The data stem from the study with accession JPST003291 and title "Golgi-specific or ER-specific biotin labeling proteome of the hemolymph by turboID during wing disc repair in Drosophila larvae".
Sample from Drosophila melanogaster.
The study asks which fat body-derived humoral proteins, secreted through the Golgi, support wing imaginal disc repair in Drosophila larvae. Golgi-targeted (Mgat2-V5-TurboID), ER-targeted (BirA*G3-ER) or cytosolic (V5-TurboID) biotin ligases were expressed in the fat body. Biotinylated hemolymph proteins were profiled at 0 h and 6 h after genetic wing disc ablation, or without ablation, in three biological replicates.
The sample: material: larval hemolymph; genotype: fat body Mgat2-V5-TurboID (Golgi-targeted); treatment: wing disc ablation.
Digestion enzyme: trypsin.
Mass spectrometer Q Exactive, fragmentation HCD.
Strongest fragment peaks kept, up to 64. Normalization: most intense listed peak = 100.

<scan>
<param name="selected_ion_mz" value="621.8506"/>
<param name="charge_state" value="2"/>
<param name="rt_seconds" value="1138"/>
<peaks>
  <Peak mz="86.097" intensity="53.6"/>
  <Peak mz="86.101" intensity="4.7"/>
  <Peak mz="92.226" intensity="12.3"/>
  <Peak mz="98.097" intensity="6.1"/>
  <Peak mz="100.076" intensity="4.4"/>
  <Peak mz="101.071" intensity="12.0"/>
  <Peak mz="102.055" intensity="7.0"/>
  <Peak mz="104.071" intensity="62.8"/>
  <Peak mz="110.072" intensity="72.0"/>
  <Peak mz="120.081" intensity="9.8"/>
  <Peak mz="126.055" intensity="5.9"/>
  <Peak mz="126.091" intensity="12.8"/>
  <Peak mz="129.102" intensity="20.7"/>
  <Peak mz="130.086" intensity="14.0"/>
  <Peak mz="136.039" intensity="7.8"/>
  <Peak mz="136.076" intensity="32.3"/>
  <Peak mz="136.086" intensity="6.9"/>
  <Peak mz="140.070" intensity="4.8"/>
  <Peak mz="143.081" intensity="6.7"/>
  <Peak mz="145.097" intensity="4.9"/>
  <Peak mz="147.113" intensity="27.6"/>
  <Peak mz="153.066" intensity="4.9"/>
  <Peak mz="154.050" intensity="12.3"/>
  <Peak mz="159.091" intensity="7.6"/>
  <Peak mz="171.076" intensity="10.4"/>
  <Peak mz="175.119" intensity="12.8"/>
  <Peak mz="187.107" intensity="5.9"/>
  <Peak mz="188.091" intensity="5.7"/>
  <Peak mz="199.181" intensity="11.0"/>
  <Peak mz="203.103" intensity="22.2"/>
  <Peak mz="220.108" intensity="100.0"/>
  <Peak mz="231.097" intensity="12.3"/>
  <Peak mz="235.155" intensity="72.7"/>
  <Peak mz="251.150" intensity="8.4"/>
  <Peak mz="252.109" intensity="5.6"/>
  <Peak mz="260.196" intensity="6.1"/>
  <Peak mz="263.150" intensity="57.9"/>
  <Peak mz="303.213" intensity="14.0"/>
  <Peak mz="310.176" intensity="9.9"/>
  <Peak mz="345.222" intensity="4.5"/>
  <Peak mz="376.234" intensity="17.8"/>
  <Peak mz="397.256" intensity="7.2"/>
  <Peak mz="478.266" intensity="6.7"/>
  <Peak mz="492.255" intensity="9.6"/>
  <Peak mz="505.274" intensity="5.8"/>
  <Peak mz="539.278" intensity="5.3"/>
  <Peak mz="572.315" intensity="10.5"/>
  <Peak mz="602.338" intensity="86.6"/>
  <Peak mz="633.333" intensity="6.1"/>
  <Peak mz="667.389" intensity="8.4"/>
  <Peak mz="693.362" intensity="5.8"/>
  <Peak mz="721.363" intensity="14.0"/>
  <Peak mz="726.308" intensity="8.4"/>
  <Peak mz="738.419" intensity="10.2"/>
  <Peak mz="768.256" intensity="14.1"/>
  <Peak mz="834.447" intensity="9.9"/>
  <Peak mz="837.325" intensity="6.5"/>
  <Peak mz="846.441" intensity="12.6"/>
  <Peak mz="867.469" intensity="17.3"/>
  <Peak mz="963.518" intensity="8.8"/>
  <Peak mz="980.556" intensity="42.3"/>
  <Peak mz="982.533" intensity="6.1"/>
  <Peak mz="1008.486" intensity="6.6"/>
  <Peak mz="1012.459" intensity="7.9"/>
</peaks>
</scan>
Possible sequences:
1. [Delta:H(2)C(2)]-VHLEAGVNHIK 80%
Observed mass: 1241.687 Da
Ion assignments: 235.155 a2, 110.072 imm. H, 263.150 b2, 86.097 imm. L/I, 980.556 y9, 147.113 y1, 129.102 y1-H2O, 376.234 b3, 867.469 y8, 130.086 y1-NH3, 126.091 b1, 846.441 b8, 738.419 y7, 492.255 b9^2, 963.518 y9-NH3, 667.389 y6, 251.150 internal HL, 397.256 y3, 102.055 imm. E, 98.097 a1, 633.333 b6, 260.196 y2, 505.274 b4, 252.109 internal NH